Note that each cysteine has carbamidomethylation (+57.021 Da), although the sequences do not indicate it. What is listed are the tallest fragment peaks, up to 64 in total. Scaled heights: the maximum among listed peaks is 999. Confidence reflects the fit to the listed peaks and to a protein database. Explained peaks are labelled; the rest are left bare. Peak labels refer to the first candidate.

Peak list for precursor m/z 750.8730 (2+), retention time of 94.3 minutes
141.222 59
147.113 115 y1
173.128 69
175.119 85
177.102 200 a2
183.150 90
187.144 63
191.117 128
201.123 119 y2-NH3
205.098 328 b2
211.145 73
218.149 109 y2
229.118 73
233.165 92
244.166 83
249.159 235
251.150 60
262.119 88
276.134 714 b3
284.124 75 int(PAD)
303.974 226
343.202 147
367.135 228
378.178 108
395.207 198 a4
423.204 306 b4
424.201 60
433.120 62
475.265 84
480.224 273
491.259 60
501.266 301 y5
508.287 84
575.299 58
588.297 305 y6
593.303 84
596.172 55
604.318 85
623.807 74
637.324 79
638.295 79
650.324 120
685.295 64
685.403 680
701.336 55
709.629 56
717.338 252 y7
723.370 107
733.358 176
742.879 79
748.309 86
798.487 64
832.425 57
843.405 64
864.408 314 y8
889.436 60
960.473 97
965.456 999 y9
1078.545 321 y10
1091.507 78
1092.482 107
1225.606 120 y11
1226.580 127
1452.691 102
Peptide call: GFAFITFESPADAK
Probability correct: 0.99
Chemical formula: C71H101N15O21 | Calculated monoisotopic mass: 1499.7296 Da | Precursor error: +1.2 ppm | Bonds covered: 10 of 13 | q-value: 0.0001 | Measured neutral mass: 1499.731 Da | Order not fixed by the main ion series: G1-F2, P10-D12

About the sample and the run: Species of origin: Bos taurus. Experimental condition: material: testes parenchyma. Proteolysis was carried out with trypsin. Data were collected with HCD fragmentation on Q Exactive.